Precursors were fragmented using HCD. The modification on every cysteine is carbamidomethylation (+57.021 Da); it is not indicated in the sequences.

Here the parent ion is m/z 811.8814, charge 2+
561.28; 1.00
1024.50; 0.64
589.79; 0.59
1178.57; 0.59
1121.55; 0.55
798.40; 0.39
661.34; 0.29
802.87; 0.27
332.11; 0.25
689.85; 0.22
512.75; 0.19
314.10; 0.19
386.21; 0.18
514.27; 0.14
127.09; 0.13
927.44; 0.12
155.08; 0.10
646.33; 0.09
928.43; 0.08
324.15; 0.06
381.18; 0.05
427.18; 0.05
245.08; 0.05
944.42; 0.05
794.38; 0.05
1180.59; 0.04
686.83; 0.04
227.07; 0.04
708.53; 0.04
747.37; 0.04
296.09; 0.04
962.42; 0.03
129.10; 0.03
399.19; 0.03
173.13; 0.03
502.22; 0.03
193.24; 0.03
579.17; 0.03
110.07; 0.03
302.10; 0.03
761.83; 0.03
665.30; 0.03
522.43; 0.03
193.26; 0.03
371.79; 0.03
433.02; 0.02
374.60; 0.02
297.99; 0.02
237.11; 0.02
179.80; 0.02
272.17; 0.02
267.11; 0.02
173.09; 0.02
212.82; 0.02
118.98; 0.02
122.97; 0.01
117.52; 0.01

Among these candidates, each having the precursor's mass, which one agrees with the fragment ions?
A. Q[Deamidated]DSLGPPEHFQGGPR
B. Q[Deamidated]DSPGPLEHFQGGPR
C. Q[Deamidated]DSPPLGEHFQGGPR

A = Q[Deamidated]DSLGPPEHFQGGPR. Count of matched b and y ions: 19 for A, 12 for B and 12 for C.

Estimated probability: 99%
Assignments: H immonium = 110.07; int(GP-CO) = 127.09; int(GP) = 155.08; b2-H2O = 227.07; b2 = 245.08; int(EH) = 267.11; y2 = 272.17; b3-H2O = 314.10; int(PPE) = 324.15; b3 = 332.11; int(GPPE) = 381.18; y4 = 386.21; b4-H2O = 427.18; b5 = 502.22; y9++ = 512.75; y5 = 514.27; y10++ = 561.28; y11++ = 589.79; y12++ = 646.33; y6 = 661.34; y13++ = 689.85; y14++ = 747.37; y7 = 798.40; precursor-H2O++ = 802.87; y8 = 927.44; b9-H2O = 944.42; b9 = 962.42; y9 = 1024.50; y10 = 1121.55; y11 = 1178.57